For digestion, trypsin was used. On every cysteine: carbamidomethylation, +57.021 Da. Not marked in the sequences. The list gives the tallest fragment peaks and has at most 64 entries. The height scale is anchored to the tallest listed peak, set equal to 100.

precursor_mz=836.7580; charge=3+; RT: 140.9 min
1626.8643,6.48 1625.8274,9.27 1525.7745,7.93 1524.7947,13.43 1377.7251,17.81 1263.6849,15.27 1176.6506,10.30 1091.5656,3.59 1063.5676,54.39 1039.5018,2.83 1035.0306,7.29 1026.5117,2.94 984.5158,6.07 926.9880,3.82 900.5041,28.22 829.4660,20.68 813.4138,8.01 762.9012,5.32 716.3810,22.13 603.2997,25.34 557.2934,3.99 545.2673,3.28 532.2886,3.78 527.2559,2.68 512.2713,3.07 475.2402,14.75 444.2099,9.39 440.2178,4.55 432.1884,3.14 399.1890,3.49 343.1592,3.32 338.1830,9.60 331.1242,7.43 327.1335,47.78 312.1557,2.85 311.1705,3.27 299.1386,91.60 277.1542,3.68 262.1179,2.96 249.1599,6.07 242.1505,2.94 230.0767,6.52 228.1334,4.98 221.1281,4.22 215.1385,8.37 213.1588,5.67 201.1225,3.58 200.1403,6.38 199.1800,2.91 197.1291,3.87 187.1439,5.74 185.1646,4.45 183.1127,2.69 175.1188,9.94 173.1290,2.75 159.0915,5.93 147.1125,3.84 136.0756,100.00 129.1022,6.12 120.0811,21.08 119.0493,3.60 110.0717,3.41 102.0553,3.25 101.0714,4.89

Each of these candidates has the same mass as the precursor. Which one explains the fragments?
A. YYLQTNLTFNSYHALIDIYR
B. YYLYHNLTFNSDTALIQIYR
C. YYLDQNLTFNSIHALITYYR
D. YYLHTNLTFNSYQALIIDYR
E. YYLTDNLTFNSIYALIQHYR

Option E. Number of matched b and y ions: 6 for A, 6 for B, 6 for C, 6 for D and 19 for E.

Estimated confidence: almost certain
Ions assigned:
mz,ion
175.12,y1
338.18,y2
475.24,y3
603.30,y4
716.38,y5
829.47,y6
900.50,y7
1063.57,y8
532.29,y8²⁺
1176.65,y9
1263.68,y10
1377.73,y11
1524.79,y12
762.90,y12²⁺
926.99,y15²⁺
1035.03,y17²⁺
1091.57,y18²⁺
327.13,b2
440.22,b3
1026.51,y17-NH3²⁺
299.14,a2
173.13,int(SI-CO)
183.11,int(SI-H2O)
187.14,int(LT-CO)
197.13,int(LT-H2O)
200.14,int(NL-CO)
201.12,int(SI)
215.14,int(LT)
228.13,int(NL)
230.08,int(DN)
242.15,int(IQ)
249.16,int(YL-CO)
262.12,int(FN)
277.15,int(YL)
331.12,int(TDN)
343.16,int(DNL)
444.21,int(LTDN)
101.07,Imm-Q
110.07,Imm-H
120.08,Imm-F
136.08,Imm-Y